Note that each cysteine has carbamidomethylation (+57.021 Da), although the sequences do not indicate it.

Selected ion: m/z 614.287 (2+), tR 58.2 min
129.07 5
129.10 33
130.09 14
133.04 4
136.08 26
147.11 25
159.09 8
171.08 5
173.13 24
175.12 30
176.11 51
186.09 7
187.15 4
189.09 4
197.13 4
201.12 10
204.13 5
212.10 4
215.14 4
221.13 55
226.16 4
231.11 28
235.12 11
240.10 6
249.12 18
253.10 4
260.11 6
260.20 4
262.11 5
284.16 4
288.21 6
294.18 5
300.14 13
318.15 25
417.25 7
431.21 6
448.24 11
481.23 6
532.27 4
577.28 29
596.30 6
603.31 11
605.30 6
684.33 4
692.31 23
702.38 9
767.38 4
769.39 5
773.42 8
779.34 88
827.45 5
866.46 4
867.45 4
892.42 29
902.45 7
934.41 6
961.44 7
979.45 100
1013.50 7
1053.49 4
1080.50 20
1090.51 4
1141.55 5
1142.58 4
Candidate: FTSLSDECIR [very high]
Source protein: CHK kinase-like domain-containing protein (101743675, A0A8R1WIW4); Protein positions: 148-157; Species: Bombyx mori; Precursor neutral mass: 1226.559 Da
Peak labels:
m/z 133.04: immonium C(cam)
m/z 171.08: int(TS-H2O)
m/z 173.13: int(SL-CO)
m/z 175.12: y1
m/z 189.09: int(TS)
m/z 201.12: int(SL)
m/z 221.13: a2
m/z 231.11: b2-H2O
m/z 249.12: b2
m/z 288.21: y2
m/z 318.15: b3-H2O
m/z 431.21: y3-NH3
m/z 448.24: y3
m/z 481.23: y8-H2O(2+)
m/z 577.28: y4
m/z 692.31: y5
m/z 779.34: y6
m/z 892.42: y7
m/z 961.44: y8-H2O
m/z 979.45: y8
m/z 1080.50: y9

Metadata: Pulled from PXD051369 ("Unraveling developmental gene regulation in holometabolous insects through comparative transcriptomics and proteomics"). Biological source: Bombyx mori. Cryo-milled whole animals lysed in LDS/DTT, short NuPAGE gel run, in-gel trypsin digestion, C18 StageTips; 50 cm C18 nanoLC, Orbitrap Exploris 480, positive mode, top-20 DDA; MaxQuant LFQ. Digest: trypsin. Acquired on Orbitrap Exploris 480 with HCD.